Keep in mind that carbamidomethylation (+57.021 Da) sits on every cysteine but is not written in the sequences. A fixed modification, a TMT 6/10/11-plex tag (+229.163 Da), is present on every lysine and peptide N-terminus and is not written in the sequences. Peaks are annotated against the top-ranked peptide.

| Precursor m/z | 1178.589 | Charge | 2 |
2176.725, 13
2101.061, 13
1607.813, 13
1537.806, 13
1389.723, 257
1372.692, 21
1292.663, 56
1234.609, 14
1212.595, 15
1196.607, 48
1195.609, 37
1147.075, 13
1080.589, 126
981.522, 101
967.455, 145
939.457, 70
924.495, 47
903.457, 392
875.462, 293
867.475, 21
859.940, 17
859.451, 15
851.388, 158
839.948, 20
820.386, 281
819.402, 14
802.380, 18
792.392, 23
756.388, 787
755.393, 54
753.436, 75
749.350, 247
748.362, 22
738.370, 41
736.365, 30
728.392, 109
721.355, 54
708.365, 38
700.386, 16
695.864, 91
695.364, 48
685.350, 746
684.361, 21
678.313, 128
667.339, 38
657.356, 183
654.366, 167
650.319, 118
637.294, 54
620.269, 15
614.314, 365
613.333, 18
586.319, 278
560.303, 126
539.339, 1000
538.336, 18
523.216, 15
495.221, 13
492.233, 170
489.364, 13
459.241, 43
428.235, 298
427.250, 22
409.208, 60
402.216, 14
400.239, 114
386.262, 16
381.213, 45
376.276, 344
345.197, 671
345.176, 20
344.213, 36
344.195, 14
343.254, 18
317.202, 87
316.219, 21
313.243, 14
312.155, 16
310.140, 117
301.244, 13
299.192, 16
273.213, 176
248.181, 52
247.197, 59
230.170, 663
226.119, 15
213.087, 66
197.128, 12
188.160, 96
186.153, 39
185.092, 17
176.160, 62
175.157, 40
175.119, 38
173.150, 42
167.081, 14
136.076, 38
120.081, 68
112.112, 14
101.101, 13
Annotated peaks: 120.081 (immonium F), 136.076 (immonium Y), 230.170 (tag ion), 310.140 (int PPD), 312.155 (int PDV), 317.202 (a1), 345.197 (b1), 376.276 (y1), 409.208 (int PPDV), 428.235 (b2-CH4SO), 492.233 (b2), 539.339 (y2), 614.314 (b3-CH4SO), 650.319 (a3), 654.366 (y3), 678.313 (b3), 685.350 (b4-CH4SO), 695.364 (y11++), 721.355 (a4), 749.350 (b4), 753.436 (y4), 756.388 (b5-CH4SO), 792.392 (a5), 802.380 (b5-H2O), 820.386 (b5), 867.475 (y5), 903.457 (b6-CH4SO), 924.495 (y6), 939.457 (a6), 967.455 (b6), 981.522 (y7), 1080.589 (y8), 1195.609 (y9), 1196.607 (y9 isotope), 1212.595 (b9-CH4SO), 1292.663 (y10), 1372.692 (y11-NH3), 1389.723 (y11), 1607.813 (y13)
Assignment: N[Deamidated]M[Oxidation]WAAFPPDVGGNVDYK [almost certain]
Formula: C102[13C]8H160N22[15N]2O31S
Calculated monoisotopic mass: 2355.1611 Da
Explained intensity: 73%
Neutral mass: 2355.163 Da

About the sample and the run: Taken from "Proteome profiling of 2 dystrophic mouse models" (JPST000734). The sample comes from Mus musculus. Experimental condition: strain: C57BL/6 background; material: tibialis anterior muscle; health: mixed: healthy and Duchenne muscular dystrophy models; multiplexed genotypes: wild type, mdx, mdx52 (3 mice each); fraction: IEF fraction 08. Proteins were proteolysed with trypsin. MS2 spectra: HCD, acquired on Q Exactive.